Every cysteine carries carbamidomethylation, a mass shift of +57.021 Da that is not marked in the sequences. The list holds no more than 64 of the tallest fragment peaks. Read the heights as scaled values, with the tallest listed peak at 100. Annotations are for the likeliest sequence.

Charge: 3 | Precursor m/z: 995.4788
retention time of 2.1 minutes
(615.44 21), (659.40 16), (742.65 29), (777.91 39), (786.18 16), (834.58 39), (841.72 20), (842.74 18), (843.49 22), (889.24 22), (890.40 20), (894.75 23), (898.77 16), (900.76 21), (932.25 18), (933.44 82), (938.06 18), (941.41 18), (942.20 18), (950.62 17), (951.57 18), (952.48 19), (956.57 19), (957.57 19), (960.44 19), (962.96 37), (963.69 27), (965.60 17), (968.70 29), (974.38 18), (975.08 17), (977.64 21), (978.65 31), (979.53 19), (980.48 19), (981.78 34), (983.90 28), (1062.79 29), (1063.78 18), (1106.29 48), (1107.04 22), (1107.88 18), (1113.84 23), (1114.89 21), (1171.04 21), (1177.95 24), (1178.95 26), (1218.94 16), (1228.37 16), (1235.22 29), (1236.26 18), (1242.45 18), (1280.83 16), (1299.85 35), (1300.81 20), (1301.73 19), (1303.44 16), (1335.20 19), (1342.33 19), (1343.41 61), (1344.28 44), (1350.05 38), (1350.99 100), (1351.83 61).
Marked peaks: -
Peptide matches: none found
Measured neutral mass: 2983.415 Da

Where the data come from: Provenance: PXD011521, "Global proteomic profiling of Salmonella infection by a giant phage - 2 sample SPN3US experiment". Protein digestion was performed with trypsin. MS instrument: LTQ Orbitrap Velos. Expect fragment mass errors of up to 0.5 m/z.